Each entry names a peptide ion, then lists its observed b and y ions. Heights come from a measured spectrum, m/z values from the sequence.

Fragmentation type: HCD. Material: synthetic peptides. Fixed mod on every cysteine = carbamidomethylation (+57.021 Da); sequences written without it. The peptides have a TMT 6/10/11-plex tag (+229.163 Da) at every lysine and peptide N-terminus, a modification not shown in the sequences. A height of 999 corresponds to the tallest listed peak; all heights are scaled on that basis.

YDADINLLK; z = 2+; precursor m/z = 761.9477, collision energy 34
	376.2757[789] y1
	393.2336[300] b1
	489.3598[400] y2
	508.2605[719] b2
	579.2976[130] b3
	602.4438[180] y3
	694.3245[999] b4
	716.4868[310] y4
	807.4086[220] b5
	829.5709[430] y5
	921.4515[280] b6
	944.5978[70] y6
	1015.6349[230] y7
	1034.5356[230] b7
	1130.6619[110] y8
	1147.6196[120] b8

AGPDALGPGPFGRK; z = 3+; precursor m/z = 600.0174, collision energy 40
	120.0811[40] immonium F
	295.2028[20] y3^2+
	301.2073[310] b1
	358.2288[220] b2
	376.2757[270] y1
	417.2634[60] y5^2+
	445.7741[10] y6^2+
	494.3005[180] y7^2+
	522.8112[230] y8^2+
	570.3085[999] b4
	579.3533[80] y9^2+
	589.3983[40] y3
	614.8718[549] y10^2+
	641.3456[619] b5
	672.3853[40] y11^2+
	711.8882[40] b13^2+
	720.9117[350] y12^2+
	749.4224[270] y13^2+
	754.4297[220] b6
	811.4511[360] b7
	833.5195[80] y5
	890.5410[90] y6
	908.5039[10] b8
	965.5254[80] b9
	987.5937[190] y7
	1044.6152[340] y8
	1157.6992[100] y9
	1228.7363[50] y10
	1266.6680[20] b12
	1343.7633[50] y11
	1440.8160[10] y12

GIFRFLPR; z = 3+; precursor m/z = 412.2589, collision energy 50
	175.1190[679] y1
	193.1315[20] y3^2+
	272.1717[360] y2
	287.1917[999] b1
	352.2263[190] b4^2+
	385.2558[80] y3
	400.2757[460] b2
	418.2505[20] y6^2+
	532.3242[140] y4
	547.3442[140] b3

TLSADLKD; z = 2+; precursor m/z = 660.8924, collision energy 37
	331.2179[599] b1
	444.3019[330] b2
	491.3027[260] y2
	531.3340[320] b3
	594.3737[609] b7^2+
	602.3711[180] b4
	604.3867[969] y3
	717.3980[999] b5
	719.4137[230] y4
	790.4508[180] y5
	830.4821[200] b6
	877.4828[410] y6
	990.5669[320] y7

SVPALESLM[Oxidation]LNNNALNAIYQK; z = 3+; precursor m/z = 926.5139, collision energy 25
	376.2757[569] y1
	416.2707[340] b2
	504.3343[340] y2
	584.3605[100] b4
	667.3976[999] y3
	697.4446[100] b5
	780.4817[410] y4
	826.4872[290] b6
	851.5188[420] y5
	913.5192[190] b7
	965.5618[629] y6
	976.5273[120] y15^2+
	1026.6033[220] b8
	1078.6458[460] y7
	1149.6830[210] y8
	1173.6387[320] b9
	1263.7258[120] y9
	1286.7228[180] b10
	1377.7688[100] y10
	1400.7656[110] b11
	1491.8118[180] y11

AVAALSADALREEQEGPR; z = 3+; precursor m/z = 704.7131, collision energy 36
	175.1190[110] y1
	272.1717[40] y2
	301.2073[190] b1
	329.1932[410] y3
	400.2757[160] b2
	458.2358[40] y4
	471.3128[170] b3
	500.7440[10] y8^2+
	542.3500[320] b4
	557.2860[20] y9^2+
	586.2944[120] y5
	592.8046[999] y10^2+
	634.8798[60] b11^2+
	650.3180[20] y11^2+
	655.4340[230] b5
	699.4011[70] b12^2+
	715.3369[90] y6
	729.3526[30] y13^2+
	742.4661[100] b6
	763.9224[120] b13^2+
	785.8947[40] y14^2+
	813.5032[30] b7
	821.4132[70] y15^2+
	827.9517[130] b14^2+
	844.3795[160] y7
	856.9318[170] y16^2+
	892.4730[290] b15^2+
	906.4659[200] y17^2+
	920.9838[140] b16^2+
	928.5301[340] b8
	969.5101[90] b17^2+
	999.5672[80] b9
	1112.6512[20] b10
	1184.6018[30] y10
	1370.6659[10] y12

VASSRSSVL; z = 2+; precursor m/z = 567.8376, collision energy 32
	132.1019[150] y1
	231.1703[250] y2
	329.2386[899] b1
	365.7241[649] b5^2+
	400.2757[300] b2
	409.2401[200] b6^2+
	452.7561[500] b7^2+
	487.3078[300] b3
	502.2903[999] b8^2+
	561.3355[50] y5
	574.3398[200] b4
	648.3675[100] y6
	735.3995[150] y7
	806.4366[949] y8

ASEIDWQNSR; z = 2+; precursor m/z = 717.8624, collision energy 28
	175.1190[80] y1
	262.1510[30] y2
	301.2073[120] b1
	376.1939[20] y3
	388.2393[50] b2
	504.2525[20] y4
	517.2819[130] b3
	630.3660[90] b4
	690.3318[989] y5
	745.3929[999] b5
	805.3588[40] y6
	918.4428[70] y7
	931.4723[70] b6
	1047.4854[30] y8
	1059.5309[60] b7
	1134.5175[90] y9
	1173.5737[40] b8
	1260.6058[40] b9

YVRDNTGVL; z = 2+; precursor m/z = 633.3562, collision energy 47
	132.1019[220] y1
	231.1703[200] y2
	382.2186[350] b4^2+
	393.2336[999] b1
	439.2401[80] b5^2+
	489.7639[60] b6^2+
	492.3019[839] b2
	518.2747[190] b7^2+
	648.4031[70] b3
	763.4300[90] b4
	873.4789[50] y8
	877.4730[70] b5

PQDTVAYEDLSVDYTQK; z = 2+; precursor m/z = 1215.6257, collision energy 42
	327.2230[20] b1
	376.2757[400] y1
	455.2816[180] b2
	504.3343[220] y2
	570.3085[999] b3
	605.3820[170] y3
	671.3562[470] b4
	768.4453[240] y4
	770.4246[350] b5
	841.4617[280] b6
	883.4723[90] y5
	982.5406[30] y6
	1004.5250[80] b7
	1069.5728[40] y7
	1133.5676[40] b8
	1248.5946[110] b9

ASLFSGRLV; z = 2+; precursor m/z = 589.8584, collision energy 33
	118.0863[30] y1
	231.1703[200] y2
	301.2073[290] b1
	388.2393[160] b2
	444.2929[30] y4
	474.7769[999] b7^2+
	501.3234[230] b3
	531.3250[280] y5
	648.3918[340] b4
	678.3933[100] y6
	735.4238[130] b5
	791.4774[80] y7
	792.4453[100] b6
	878.5094[210] y8

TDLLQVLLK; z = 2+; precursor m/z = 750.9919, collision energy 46
	331.2179[100] b1
	376.2757[280] y1
	446.2448[999] b2
	489.3598[170] y2
	559.3289[410] b3
	602.4438[140] y3
	672.4130[320] b4
	701.5123[60] y4
	800.4716[410] b5
	829.5709[30] y5
	899.5400[110] b6
	942.6549[20] y6
	1012.6240[40] b7

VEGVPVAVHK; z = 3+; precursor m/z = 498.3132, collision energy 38
	257.1710[589] y2^2+
	306.7052[70] y3^2+
	329.2386[50] b1
	342.2237[60] y4^2+
	376.2757[500] y1
	391.7579[20] y5^2+
	458.2812[80] b2
	513.3347[599] y2
	515.3027[350] b3
	559.3320[20] b9^2+
	612.4031[140] y3
	614.3711[999] b4
	683.4402[160] y4
	711.4238[30] b5
	782.5086[60] y5
	810.4922[140] b6
	879.5613[30] y6
	881.5294[130] b7
	980.5978[30] b8